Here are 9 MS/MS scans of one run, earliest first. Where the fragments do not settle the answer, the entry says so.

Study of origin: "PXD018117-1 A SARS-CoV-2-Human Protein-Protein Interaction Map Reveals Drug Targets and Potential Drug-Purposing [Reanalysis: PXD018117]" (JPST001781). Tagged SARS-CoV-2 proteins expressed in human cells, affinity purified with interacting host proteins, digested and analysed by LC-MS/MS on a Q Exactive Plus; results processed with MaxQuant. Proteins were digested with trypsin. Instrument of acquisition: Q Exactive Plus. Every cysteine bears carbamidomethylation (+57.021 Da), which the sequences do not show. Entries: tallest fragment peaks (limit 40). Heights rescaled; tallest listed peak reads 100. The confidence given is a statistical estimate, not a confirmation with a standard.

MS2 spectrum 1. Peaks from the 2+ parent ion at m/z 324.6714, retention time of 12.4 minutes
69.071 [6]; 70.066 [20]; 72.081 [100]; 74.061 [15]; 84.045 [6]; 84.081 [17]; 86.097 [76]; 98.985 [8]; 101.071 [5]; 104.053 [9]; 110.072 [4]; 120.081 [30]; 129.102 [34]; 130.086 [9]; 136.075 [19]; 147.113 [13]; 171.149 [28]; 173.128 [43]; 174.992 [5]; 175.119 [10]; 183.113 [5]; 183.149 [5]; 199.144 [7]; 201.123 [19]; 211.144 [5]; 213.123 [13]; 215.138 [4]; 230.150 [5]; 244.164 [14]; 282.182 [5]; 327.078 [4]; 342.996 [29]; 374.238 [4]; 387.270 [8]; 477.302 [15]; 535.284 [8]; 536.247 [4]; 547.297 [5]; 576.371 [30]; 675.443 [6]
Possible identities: not identified

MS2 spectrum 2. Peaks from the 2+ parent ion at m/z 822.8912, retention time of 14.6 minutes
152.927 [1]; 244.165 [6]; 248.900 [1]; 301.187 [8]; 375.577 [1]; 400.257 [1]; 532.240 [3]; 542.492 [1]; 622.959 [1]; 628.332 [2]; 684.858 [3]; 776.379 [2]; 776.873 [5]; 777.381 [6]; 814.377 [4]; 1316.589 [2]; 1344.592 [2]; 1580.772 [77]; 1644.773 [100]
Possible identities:
  M(ox)ENAVGRDQNNVGPK: 0.90
Explained peaks: 244.165 (y2), 301.187 (y3), 400.257 (y4), 628.332 (y6), 684.858 (y13++), 814.377 (precursor-NH3++), 1344.592 (b12), 1644.773 (precursor)

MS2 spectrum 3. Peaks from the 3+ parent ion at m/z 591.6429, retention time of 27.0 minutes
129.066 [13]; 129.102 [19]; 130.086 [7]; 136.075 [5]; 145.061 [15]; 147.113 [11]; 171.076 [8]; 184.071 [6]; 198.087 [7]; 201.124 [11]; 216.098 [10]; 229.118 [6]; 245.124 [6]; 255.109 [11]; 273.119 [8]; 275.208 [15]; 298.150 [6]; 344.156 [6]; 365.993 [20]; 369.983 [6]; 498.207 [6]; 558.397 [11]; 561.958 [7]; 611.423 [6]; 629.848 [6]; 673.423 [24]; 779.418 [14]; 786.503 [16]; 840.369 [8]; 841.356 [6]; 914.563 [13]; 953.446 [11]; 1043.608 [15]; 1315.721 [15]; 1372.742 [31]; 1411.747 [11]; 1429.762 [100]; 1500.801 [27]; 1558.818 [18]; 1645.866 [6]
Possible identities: no reliable match

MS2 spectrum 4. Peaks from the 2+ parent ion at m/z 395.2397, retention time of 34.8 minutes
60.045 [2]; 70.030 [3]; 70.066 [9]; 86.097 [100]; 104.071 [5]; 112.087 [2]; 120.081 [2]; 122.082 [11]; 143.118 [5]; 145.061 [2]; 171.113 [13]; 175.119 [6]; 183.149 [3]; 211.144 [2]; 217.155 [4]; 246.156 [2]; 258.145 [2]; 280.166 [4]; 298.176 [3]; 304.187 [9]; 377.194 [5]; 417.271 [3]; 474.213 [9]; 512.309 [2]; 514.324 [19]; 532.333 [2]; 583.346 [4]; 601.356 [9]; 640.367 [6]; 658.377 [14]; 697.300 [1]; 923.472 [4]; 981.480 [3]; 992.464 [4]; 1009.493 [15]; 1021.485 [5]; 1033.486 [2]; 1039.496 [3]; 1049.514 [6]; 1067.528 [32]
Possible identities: unassigned

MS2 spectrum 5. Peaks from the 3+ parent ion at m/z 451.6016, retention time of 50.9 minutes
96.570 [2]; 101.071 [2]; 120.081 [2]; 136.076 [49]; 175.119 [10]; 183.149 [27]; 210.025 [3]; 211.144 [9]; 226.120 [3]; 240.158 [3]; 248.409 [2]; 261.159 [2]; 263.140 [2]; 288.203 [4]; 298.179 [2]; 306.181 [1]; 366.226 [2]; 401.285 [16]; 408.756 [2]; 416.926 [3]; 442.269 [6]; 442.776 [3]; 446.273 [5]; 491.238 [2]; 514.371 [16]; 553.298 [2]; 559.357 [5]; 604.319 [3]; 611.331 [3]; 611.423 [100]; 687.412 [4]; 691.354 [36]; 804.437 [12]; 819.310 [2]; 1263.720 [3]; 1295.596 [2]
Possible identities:
  LPSVTPAQIVTAR: 0.90
  LVDPQIQLAVTR: 0.05
Another sequence also explains some of the peaks.
Explained peaks under the best match: 101.071 (imm Q), 175.119 (y1), 183.149 (a2), 211.144 (b2), 298.179 (b3), 446.273 (y4), 559.357 (y5), 687.412 (y6)

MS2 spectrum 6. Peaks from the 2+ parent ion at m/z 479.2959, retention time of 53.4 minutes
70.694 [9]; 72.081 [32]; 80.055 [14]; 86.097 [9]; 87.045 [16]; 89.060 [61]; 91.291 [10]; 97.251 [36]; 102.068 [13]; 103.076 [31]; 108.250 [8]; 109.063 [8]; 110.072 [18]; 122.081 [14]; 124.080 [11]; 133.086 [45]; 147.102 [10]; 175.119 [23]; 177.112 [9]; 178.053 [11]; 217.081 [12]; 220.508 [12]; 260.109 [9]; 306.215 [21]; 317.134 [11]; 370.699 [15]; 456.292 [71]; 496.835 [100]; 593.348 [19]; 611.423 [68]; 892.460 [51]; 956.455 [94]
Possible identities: no confident match

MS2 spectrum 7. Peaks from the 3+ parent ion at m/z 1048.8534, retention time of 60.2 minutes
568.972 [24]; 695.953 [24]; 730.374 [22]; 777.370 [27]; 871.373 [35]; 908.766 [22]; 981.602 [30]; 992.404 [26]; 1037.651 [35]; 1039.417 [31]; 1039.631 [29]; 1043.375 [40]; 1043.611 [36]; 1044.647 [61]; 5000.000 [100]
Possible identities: no peptide assigned

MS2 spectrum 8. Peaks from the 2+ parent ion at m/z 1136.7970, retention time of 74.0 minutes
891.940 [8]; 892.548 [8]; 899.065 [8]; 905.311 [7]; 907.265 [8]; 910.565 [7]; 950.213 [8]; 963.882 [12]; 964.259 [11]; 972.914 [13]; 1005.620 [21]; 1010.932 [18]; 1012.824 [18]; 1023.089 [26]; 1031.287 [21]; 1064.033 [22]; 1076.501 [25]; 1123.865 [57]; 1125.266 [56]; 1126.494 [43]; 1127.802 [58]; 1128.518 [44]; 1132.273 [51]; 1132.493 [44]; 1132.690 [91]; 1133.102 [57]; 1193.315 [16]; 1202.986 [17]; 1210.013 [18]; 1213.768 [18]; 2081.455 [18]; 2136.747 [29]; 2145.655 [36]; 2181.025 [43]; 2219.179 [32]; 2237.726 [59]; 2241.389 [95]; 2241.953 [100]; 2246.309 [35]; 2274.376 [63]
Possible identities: unassigned

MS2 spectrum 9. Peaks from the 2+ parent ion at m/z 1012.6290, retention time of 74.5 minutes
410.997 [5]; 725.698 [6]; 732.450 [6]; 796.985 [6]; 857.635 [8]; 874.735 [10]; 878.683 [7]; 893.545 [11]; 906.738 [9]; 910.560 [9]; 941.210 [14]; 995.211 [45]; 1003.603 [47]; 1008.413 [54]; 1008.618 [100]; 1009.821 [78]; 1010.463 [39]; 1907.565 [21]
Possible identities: unidentified